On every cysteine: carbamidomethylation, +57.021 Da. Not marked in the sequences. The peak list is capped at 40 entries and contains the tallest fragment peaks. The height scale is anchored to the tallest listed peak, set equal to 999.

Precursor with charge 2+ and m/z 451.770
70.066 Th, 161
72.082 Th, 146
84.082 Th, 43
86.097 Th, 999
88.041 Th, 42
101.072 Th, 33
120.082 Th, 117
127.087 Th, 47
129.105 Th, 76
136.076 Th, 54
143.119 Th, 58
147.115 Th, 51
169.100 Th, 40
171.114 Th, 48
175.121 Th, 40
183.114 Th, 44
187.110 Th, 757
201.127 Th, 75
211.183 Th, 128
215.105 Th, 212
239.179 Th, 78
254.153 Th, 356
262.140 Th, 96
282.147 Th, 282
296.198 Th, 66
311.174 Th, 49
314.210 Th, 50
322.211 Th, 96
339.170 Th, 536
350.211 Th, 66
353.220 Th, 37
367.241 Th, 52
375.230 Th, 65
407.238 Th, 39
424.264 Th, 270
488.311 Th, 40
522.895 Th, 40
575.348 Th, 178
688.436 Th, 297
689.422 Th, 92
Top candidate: DVLSLLDK (confidence 99%)
PTMs: none; Calculated mass: 901.5120 Da; Share of listed intensity explained: 54%; Backbone bonds with an ion: 6 of 7; Protein match: 14-3-3 protein eta (YWHAH, Q04917); Species: Homo sapiens; Peptide ends: one end was not made by the enzyme; Order taken from the database: D1-V2
Ions assigned: 72.082 V immonium, 84.082 K-NH3 immonium, 86.097 L/I immonium, 88.041 a1, 129.105 y1-H2O, 147.115 y1, 183.114 int(LS-H2O), 187.110 a2, 201.127 int(LS), 215.105 b2, 262.140 y2, 296.198 int(LSL-H2O), 314.210 int(LSL), 375.230 y3, 488.311 y4, 575.348 y5, 688.436 y6

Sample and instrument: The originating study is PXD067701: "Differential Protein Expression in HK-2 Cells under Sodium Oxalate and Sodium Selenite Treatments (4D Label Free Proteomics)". The origin of the sample is Homo sapiens. Sample conditions: strain: HK-2; material: cells; treatment: sodium oxalate. Digestion was done with trypsin. The measurements used Q Exactive as the mass spectrometer and HCD for fragmentation.